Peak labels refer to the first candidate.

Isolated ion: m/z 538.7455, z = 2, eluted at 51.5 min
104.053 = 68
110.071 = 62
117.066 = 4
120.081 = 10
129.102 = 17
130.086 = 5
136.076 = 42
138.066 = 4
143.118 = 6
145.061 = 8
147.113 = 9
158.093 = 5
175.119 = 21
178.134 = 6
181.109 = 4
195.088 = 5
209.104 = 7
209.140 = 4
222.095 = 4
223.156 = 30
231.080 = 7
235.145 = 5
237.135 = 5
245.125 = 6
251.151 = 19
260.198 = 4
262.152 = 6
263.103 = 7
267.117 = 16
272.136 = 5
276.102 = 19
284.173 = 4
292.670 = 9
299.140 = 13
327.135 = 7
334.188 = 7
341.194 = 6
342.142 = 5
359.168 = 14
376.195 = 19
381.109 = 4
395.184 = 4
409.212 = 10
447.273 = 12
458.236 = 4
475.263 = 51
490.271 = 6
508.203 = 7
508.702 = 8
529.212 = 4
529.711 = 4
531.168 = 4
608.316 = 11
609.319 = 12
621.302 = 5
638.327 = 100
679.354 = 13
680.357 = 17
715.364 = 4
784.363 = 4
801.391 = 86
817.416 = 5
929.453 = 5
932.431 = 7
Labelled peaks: 175.119 y1 +R, 262.152 y2 +S, 376.195 y3 +N, 475.263 y4 +V, 638.327 y5 +Y, 801.391 y6 +Y, 932.431 y7 +M, 145.061 b2 +SG, 276.102 b3 +M, 158.093 y1-NH3, 245.125 y2-NH3, 359.168 y3-NH3, 458.236 y4-NH3, 621.302 y5-NH3, 784.363 y6-NH3, 117.066 a2, 299.140 int YY-CO, 327.135 int YY, 104.053 Imm-M, 136.076 Imm-Y
Likeliest peptide: SGMYYVNSR, high, 98%
PTMs: none
Monoisotopic mass: 1075.4757 Da
Bonds covered: 7 of 8
Protein's organism: Fusobacterium nucleatum
Precursor neutral mass: 1075.476 Da

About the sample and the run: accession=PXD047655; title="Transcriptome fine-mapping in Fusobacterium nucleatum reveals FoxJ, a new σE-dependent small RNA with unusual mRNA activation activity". Sampled organism(s): Fusobacterium nucleatum subsp. nucleatum ATCC 23726. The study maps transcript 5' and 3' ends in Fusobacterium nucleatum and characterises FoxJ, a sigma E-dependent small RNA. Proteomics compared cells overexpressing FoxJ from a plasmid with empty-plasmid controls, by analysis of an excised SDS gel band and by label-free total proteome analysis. Sample details: strain: ATCC 23726; material: cells; genome: NZ_CP028109.1. Proteins were proteolysed with trypsin. These are HCD spectra acquired on Orbitrap Fusion.